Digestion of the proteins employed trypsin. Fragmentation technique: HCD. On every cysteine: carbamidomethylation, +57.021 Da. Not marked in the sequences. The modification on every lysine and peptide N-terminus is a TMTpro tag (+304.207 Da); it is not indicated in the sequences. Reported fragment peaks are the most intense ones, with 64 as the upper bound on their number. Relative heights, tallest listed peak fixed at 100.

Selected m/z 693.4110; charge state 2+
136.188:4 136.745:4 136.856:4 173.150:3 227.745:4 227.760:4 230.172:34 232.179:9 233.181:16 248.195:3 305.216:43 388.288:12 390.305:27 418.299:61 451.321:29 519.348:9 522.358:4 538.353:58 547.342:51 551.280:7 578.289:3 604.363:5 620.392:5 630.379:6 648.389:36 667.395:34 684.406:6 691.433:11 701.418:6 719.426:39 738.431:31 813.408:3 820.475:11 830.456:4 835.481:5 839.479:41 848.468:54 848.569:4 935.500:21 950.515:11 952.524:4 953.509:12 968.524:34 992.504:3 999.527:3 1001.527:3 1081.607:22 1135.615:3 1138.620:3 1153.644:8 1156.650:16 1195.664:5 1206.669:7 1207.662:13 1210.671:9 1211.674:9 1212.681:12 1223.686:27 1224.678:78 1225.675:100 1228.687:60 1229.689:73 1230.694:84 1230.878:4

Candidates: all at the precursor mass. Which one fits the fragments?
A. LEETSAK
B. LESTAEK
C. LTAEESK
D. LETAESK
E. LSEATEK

D. Compare the matched b and y ions: 7 for A, 6 for B, 9 for C, 12 for D and 4 for E.

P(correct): 0.99
Annotation: 305.216 whole tag, 390.305 a1, 418.299 b1, 451.321 y1, 519.348 a2, 538.353 y2, 547.342 b2, 620.392 a3, 630.379 b3-18, 648.389 b3, 667.395 y3, 684.406 precursor-18^2+, 691.433 a4, 701.418 b4-18, 719.426 b4, 738.431 y4, 820.475 a5, 830.456 b5-18, 839.479 y5, 848.468 b5, 935.500 b6, 950.515 y6-18, 968.524 y6